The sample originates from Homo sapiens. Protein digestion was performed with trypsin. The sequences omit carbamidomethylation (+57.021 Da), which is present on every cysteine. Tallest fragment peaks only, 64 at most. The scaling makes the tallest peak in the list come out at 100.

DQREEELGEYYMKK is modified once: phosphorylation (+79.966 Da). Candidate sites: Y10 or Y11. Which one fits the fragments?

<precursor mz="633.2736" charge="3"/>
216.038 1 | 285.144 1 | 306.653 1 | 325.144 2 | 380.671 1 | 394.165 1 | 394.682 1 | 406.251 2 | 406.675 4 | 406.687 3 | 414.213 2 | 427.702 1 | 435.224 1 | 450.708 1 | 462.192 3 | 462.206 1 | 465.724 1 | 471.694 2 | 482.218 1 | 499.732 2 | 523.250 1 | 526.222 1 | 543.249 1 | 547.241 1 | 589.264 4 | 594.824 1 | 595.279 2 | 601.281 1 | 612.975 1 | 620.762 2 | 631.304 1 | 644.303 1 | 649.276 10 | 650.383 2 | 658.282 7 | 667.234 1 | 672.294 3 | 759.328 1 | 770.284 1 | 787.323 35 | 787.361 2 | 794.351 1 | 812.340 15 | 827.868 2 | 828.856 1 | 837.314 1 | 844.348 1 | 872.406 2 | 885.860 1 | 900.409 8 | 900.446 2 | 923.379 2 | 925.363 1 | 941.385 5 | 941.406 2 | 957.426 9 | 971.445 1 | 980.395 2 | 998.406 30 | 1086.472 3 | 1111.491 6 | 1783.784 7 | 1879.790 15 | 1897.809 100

Modified at Y11: DQREEELGEYY[Phospho]MKK. A modification at Y11 accounts for y(4)++ at 325.144 and y(4) at 649.276, whereas one at Y10 does not.

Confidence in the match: near certain, 99%
Peak labels: y(3) at 406.251 | y(4) at 649.276 | y(4)++ at 325.144 | y(5) at 812.340 | y(5)++ at 406.675 | y(6) at 941.385 | y(7) at 998.406 | y(8) at 1111.491 | y(9)++ at 620.762 | y(12)++ at 827.868 | b(5) at 658.282 | b(6) at 787.323 | b(6)++ at 394.165 | b(7) at 900.409 | b(7)++ at 450.708 | b(8) at 957.426 | b(9) at 1086.472 | y(6)-H2O at 923.379 | y(6)-H2O++ at 462.192 | y(7)-H2O at 980.395 | y(8)-H2O++ at 547.241 | a(6) at 759.328 | a(7) at 872.406 | precursor at 1897.809 | int. QRE at 414.213